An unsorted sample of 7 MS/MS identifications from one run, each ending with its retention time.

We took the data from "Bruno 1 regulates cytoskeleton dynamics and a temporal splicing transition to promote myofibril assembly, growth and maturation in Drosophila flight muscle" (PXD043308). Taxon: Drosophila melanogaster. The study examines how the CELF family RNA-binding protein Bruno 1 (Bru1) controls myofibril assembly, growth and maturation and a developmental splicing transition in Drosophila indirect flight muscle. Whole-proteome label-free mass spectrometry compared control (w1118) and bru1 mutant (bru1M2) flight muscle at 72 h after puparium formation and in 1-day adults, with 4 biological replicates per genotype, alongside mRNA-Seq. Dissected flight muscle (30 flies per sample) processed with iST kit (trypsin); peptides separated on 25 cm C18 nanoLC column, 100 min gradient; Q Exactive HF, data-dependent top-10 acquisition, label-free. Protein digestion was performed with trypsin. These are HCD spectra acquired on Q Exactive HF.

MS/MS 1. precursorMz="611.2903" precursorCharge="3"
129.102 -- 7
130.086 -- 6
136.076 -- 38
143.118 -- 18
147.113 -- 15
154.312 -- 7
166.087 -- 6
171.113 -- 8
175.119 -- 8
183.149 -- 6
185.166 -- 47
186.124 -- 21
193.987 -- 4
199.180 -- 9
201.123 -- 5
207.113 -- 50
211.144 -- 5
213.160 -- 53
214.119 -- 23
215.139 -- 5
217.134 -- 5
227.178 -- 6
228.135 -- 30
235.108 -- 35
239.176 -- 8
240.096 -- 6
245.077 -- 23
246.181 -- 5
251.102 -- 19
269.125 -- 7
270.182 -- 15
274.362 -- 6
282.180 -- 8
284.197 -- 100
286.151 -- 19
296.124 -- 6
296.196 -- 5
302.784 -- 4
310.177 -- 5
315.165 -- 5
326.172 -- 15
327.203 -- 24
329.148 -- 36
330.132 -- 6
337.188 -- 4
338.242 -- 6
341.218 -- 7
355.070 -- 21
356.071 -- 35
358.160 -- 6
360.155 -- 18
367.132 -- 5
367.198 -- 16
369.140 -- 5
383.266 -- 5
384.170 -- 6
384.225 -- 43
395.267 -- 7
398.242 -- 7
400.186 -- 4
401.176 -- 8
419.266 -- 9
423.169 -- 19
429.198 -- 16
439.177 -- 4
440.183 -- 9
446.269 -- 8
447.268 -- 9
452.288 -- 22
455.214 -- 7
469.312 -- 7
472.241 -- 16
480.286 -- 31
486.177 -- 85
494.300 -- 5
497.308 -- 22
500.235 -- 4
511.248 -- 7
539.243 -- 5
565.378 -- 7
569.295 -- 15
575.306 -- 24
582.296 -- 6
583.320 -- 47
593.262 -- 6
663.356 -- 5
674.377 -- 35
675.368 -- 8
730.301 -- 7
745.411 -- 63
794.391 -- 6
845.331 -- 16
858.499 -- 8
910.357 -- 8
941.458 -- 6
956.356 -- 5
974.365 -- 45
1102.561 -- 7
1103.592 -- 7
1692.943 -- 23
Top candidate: HSM(+15.99)NPFDEIAVEEAVK
ID confidence: 99%
Peak identities: 147.113 y1, 246.181 y2, 446.269 y4, 575.306 y5, 674.377 y6, 745.411 y7, 858.499 y8, 1102.561 y10, 486.177 b4, 730.301 b6, 845.331 b7, 423.169 b7++, 974.365 b8, 129.102 y1-H2O, 130.086 y1-NH3, 956.356 b8-H2O, 284.197 int(IAV), 330.132 int(EEA), 358.160 int(DEI), 360.155 int(PFD), 429.198 int(DEIA)
Retention time: 56.0 min

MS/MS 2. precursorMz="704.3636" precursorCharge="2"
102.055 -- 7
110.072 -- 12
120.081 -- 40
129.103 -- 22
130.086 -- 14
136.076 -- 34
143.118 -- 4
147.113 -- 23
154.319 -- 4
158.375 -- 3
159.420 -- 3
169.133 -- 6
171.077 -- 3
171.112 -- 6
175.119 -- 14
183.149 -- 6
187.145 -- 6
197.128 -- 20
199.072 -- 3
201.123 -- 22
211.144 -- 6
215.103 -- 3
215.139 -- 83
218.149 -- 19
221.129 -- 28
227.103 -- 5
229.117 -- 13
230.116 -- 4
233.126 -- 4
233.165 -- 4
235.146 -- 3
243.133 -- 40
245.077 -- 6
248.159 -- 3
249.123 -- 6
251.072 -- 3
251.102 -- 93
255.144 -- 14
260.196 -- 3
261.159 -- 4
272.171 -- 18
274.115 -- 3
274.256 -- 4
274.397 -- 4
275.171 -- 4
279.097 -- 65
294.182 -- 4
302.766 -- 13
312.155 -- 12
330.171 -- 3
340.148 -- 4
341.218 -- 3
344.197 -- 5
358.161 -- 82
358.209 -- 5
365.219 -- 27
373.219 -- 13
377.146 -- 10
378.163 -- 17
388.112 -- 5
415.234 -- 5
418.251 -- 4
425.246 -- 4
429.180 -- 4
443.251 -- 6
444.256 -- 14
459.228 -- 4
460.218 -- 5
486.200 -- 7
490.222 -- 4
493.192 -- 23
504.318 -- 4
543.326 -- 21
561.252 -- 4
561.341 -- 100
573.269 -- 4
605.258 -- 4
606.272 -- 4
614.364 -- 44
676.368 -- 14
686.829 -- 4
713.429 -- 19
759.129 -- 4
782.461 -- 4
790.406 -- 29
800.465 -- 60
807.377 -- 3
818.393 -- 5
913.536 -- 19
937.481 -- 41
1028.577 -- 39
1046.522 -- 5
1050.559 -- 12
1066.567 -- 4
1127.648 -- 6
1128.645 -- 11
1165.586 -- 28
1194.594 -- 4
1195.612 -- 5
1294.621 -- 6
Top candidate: IEDLFNDPVFAK
ID confidence: 99%
Peak identities: 147.113 y1, 218.149 y2, 365.219 y3, 561.341 y5, 676.368 y6, 790.406 y7, 937.481 y8, 1050.559 y9, 1165.586 y10, 1294.621 y11, 243.133 b2, 358.161 b3, 129.103 y1-H2O, 130.086 y1-NH3, 201.123 y2-NH3, 340.148 b3-H2O, 215.139 a2, 330.171 a3, 312.155 int(DPV), 344.197 int(PVF), 377.146 int(FND), 415.234 int(PVFA), 102.055 imm(E), 120.081 imm(F)
Retention time: 63.9 min

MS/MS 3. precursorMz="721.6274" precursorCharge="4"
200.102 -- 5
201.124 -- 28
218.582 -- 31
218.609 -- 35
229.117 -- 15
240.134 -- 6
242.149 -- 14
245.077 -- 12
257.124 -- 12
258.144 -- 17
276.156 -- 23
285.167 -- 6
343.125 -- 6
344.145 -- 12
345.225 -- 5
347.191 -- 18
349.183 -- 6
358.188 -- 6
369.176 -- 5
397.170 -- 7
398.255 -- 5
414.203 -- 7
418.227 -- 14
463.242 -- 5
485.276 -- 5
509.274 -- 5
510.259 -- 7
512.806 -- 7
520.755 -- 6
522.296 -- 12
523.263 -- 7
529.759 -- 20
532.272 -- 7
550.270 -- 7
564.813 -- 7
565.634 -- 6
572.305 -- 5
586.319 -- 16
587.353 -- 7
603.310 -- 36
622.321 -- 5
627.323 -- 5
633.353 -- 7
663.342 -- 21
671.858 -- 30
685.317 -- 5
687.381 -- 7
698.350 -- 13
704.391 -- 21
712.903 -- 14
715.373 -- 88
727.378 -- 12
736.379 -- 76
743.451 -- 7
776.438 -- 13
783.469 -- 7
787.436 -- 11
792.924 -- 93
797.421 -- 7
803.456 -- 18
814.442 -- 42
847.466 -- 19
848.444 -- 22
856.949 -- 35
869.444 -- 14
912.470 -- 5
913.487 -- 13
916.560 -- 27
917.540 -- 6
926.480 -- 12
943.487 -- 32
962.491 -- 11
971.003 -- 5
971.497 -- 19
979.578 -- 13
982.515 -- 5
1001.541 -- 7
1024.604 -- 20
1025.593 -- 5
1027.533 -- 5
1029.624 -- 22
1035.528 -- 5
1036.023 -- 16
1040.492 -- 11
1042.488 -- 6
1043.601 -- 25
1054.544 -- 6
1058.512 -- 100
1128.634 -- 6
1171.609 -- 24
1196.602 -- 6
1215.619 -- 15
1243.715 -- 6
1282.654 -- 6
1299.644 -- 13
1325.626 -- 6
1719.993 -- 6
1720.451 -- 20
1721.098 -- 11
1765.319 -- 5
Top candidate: QRLSTEVEDLQLEVDRANAIANAAEK
ID confidence: 99%
Peak identities: 276.156 y2, 347.191 y3, 418.227 y4, 532.272 y5, 603.310 y6, 787.436 y8, 1128.634 y11, 564.813 y11++, 622.321 y12++, 671.858 y13++, 736.379 y14++, 792.924 y15++, 856.949 y16++, 913.487 y17++, 971.003 y18++, 1035.528 y19++, 285.167 b2, 398.255 b3, 485.276 b4, 586.319 b5, 715.373 b6, 358.188 b6++, 814.442 b7, 943.487 b8, 1058.512 b9, 529.759 b9++, 1171.609 b10, 1299.644 b11, 258.144 y2-H2O, 663.342 y13-NH3++, 727.378 y14-H2O++, 848.444 y16-NH3++, 962.491 y18-NH3++, 698.350 b6-NH3, 349.183 b6-H2O++, 797.421 b7-NH3, 463.242 b8-H2O++, 1040.492 b9-H2O, 520.755 b9-H2O++, 869.444 b15-H2O++, 687.381 a6, 201.124 int(LS), 229.117 int(EV), 242.149 int(LQ), 245.077 int(ED), 257.124 int(ANA), 344.145 int(VED)
Retention time: 64.9 min

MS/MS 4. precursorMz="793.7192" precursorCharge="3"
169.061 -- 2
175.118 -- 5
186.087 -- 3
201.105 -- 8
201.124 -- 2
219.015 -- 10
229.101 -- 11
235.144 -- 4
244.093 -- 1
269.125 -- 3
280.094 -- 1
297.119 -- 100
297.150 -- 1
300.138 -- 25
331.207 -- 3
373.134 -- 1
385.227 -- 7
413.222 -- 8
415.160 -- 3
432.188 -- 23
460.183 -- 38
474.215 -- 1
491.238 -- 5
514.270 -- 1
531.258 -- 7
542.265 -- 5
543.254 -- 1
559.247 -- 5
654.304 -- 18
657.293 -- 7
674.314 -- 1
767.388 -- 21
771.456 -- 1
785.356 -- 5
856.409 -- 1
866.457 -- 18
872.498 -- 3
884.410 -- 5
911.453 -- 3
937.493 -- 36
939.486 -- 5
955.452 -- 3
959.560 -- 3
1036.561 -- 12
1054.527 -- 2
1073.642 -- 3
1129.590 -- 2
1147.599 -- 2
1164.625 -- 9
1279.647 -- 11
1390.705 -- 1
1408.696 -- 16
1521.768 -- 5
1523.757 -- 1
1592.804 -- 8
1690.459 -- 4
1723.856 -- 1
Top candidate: (-17.03)-QGQYVPMAIEDQVAVIYC(+57.02)GVR
ID confidence: 99%
Peak identities: 175.118 y1, 331.207 y3, 491.238 y4, 654.304 y5, 767.388 y6, 866.457 y7, 937.493 y8, 1036.561 y9, 1164.625 y10, 1279.647 y11, 1408.696 y12, 1521.768 y13, 1592.804 y14, 1723.856 y15, 169.061 b2, 297.119 b3, 460.183 b4, 559.247 b5, 474.215 y4-NH3, 1147.599 y10-NH3, 280.094 b3-NH3, 269.125 a3, 432.188 a4, 531.258 a5, 186.087 int(GQ), 201.105 int(PM-CO), 229.101 int(PM), 244.093 int(DQ), 300.138 int(PMA), 373.134 int(EDQ), 413.222 int(PMAI), 542.265 int(PMAIE), 657.293 int(PMAIED)
Retention time: 84.8 min

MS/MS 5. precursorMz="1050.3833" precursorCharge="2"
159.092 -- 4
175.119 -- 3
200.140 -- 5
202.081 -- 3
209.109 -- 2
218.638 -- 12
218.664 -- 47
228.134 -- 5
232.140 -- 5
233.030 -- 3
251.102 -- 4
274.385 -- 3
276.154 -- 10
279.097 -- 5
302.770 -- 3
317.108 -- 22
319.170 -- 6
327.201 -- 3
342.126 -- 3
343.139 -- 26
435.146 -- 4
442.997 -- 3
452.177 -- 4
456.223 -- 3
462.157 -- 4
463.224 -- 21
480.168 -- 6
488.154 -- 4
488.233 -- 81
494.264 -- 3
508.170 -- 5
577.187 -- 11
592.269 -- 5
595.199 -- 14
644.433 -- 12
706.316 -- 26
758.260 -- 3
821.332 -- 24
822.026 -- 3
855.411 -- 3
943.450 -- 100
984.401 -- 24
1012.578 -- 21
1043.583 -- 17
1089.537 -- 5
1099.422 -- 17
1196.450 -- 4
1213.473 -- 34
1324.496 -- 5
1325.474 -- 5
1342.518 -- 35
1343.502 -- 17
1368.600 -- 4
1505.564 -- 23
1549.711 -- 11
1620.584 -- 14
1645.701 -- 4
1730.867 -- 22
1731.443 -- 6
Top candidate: SGGDYDYENDYDNEGSSGR
ID confidence: 90%
Peak identities: 175.119 y1, 232.140 y2, 319.170 y3, 463.224 y5, 592.269 y6, 706.316 y7, 821.332 y8, 984.401 y9, 1099.422 y10, 1213.473 y11, 1342.518 y12, 1505.564 y13, 1620.584 y14, 202.081 b3, 317.108 b4, 480.168 b5, 595.199 b6, 758.260 b7, 1196.450 y11-NH3, 1324.496 y12-H2O, 1325.474 y12-NH3, 462.157 b5-H2O, 577.187 b6-H2O, 452.177 a5, 251.102 int(DY-CO), 279.097 int(DY)
Retention time: 42.1 min

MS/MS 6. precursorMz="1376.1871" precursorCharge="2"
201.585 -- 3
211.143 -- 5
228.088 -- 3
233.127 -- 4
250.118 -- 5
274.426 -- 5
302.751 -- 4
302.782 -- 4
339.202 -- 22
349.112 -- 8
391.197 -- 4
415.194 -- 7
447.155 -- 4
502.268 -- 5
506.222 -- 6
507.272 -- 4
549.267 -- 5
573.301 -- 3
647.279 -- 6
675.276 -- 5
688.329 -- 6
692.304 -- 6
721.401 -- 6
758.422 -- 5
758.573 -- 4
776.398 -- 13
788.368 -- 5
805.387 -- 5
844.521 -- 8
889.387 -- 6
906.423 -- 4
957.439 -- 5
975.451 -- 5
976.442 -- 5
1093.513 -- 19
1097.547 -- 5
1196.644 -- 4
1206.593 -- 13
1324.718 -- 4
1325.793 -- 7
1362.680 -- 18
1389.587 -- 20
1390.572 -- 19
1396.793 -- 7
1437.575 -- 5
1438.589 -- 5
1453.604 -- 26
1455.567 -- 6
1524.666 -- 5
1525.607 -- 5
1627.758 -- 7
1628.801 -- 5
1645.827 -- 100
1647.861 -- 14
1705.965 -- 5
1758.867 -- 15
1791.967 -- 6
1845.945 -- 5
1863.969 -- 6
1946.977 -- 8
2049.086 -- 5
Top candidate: NYLDWLTSLPWGVISTENLC(+57.02)LEK
ID confidence: 99%
Peak identities: 549.267 y4, 776.398 y6, 1093.513 y9, 1206.593 y10, 1362.680 y12, 1645.827 y14, 1758.867 y15, 1845.945 y16, 1946.977 y17, 391.197 b3, 506.222 b4, 692.304 b5, 805.387 b6, 906.423 b7, 1628.801 y14-NH3, 675.276 b5-NH3, 788.368 b6-NH3, 889.387 b7-NH3, 975.451 b8-H2O, 976.442 b8-NH3, 250.118 a2, 211.143 int(LP), 415.194 int(LDW)
Retention time: 95.5 min

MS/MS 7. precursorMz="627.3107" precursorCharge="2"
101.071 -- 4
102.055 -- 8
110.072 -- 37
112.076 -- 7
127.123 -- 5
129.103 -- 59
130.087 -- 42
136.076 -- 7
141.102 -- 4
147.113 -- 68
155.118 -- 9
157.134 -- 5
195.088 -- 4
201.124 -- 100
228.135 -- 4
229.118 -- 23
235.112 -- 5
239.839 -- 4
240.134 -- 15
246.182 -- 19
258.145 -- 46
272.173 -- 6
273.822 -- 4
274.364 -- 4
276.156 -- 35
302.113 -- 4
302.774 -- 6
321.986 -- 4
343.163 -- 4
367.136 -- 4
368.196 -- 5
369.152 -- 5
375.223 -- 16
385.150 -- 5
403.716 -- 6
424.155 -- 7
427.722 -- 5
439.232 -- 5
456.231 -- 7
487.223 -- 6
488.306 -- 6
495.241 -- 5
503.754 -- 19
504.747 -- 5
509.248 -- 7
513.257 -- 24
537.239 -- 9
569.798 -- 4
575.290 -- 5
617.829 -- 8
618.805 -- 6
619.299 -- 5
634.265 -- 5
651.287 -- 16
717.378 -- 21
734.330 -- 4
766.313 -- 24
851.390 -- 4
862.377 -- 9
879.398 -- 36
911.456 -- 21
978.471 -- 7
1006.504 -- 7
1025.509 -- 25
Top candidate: DINGHNDIVEK
ID confidence: 99%
Peak identities: 147.113 y1, 276.156 y2, 375.223 y3, 488.306 y4, 717.378 y6, 427.722 y7++, 911.456 y8, 456.231 y8++, 1025.509 y9, 513.257 y9++, 569.798 y10++, 229.118 b2, 343.163 b3, 537.239 b5, 651.287 b6, 766.313 b7, 879.398 b8, 978.471 b9, 129.103 y1-H2O, 130.087 y1-NH3, 258.145 y2-H2O, 504.747 y9-NH3++, 634.265 b6-NH3, 862.377 b8-NH3, 201.124 a2, 509.248 a5, 618.805 prec-NH3++, 195.088 int(GH), 228.135 int(IN), 367.136 int(HND), 424.155 int(GHND), 102.055 imm(E), 110.072 imm(H)
Retention time: 32.1 min